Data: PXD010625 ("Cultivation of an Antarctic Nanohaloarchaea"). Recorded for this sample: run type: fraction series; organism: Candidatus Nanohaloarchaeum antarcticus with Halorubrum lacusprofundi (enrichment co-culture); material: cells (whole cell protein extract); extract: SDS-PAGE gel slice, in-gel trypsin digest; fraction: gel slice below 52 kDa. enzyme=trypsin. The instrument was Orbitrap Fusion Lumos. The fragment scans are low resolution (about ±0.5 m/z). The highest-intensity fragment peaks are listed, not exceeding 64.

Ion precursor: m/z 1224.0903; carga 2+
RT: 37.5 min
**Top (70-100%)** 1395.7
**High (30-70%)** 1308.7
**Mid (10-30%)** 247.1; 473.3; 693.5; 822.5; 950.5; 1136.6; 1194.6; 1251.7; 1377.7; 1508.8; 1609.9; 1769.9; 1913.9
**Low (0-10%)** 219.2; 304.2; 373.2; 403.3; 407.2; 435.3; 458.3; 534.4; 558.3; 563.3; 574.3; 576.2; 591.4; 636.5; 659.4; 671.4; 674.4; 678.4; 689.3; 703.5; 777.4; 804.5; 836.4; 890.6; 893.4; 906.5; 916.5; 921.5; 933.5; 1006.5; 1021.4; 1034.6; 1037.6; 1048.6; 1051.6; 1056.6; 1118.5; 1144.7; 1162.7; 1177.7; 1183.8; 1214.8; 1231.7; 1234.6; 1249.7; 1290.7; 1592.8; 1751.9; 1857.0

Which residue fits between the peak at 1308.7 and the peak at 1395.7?
Gap of 87.0 observed, consistent with residue mass 87.0 for serine (S).

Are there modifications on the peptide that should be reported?
Yes, as follows: carbamidomethylation on C8.

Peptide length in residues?
Residue count: 23.

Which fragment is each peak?
473.3 -> y4, 636.5 -> y5, 693.5 -> y6, 822.5 -> y7, 950.5 -> y8, 1194.6 -> y10, 1251.7 -> y11, 1308.7 -> y12, 1395.7 -> y13, 1508.8 -> y14, 1609.9 -> y15, 1769.9 -> y16, 1857.0 -> y17, 1913.9 -> y18, 1051.6 -> y20²⁺, 247.1 -> b2, 403.3 -> b4, 534.4 -> b5, 591.4 -> b6, 678.4 -> b7, 804.5 -> y7-H2O, 933.5 -> y8-NH3, 1177.7 -> y10-NH3, 1234.6 -> y11-NH3, 1290.7 -> y12-H2O, 1377.7 -> y13-H2O, 689.3 -> y13-H2O²⁺, 1592.8 -> y15-NH3, 1751.9 -> y16-H2O, 574.3 -> b6-NH3, 921.5 -> b9-H2O, 1034.6 -> b10-H2O, 219.2 -> a2, 563.3 -> a6

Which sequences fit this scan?
FVVGMGSC[+57.0215]TISGGPFQEGYNVIK - very high

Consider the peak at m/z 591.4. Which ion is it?
At m/z 591.4: b6, corresponding to the first 6 residues (FVVGMG), charge 1+.

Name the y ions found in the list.
y4, y5, y6, y7, y8, y10, y11, y12, y13, y14, y15, y16, y17, y18 and y20.

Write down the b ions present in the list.
b2, b4, b5, b6 and b7.